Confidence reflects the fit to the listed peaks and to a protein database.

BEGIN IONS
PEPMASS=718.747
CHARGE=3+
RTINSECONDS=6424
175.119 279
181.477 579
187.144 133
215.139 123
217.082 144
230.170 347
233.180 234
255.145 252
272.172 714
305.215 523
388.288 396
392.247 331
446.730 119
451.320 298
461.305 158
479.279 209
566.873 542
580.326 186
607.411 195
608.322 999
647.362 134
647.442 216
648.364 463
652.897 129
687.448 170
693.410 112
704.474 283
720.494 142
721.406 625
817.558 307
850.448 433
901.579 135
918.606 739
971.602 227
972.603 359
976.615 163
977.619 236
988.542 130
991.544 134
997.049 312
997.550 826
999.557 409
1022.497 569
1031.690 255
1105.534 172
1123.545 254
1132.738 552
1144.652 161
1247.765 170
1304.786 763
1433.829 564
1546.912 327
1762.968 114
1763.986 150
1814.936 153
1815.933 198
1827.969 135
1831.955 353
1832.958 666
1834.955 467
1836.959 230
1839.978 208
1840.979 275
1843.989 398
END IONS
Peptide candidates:
1) (+304.21)-SSELEGDTITLK(+304.21)PR - high, 99%
Molecular formula: C81[13C]14H162N20[15N]4O31; Calculated monoisotopic mass: 2153.2189 Da; Cleavages seen: 13 of 13
Peaks accounted for: 175.119 is y1, 187.144 is int TI-CO, 215.139 is int TI, 217.082 is int SE, 255.145 is y2-NH3, 272.172 is y2, 305.215 is tag ion, 392.247 is b1, 479.279 is b2, 566.873 is y7++, 580.326 is a3, 608.322 is b3, 647.442 is int TLK(+304.21), 652.897 is y9++, 687.448 is y3-NH3, 693.410 is a4, 704.474 is y3, 721.406 is b4, 817.558 is y4, 850.448 is b5, 901.579 is y5-NH3, 918.606 is y5, 1022.497 is b7, 1031.690 is y6, 1105.534 is b8-H2O, 1123.545 is b8, 1132.738 is y7, 1247.765 is y8, 1304.786 is y9, 1433.829 is y10, 1546.912 is y11

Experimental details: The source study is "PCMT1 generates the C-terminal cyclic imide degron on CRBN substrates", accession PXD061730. The study's record names Homo sapiens and Mus musculus. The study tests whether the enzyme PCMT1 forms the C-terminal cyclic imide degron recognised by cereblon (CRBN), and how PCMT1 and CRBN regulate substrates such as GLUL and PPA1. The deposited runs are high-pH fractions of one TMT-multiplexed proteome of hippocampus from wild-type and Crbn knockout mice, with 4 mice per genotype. Urea lysis, reduction and alkylation, methanol-chloroform precipitation, Lys-C/trypsin digestion, TMTpro 16-plex labelling, high-pH reverse-phase fractionation into 20 pooled fractions, LC-MS/MS on an Orbitrap Eclipse. Sample details: run type: fraction series; material: hippocampus; tmt channels: wild type and Crbn knockout mice (4 each); fraction: 4. Cleaved with trypsin. The spectra come from Orbitrap Eclipse, and fragmentation was by HCD.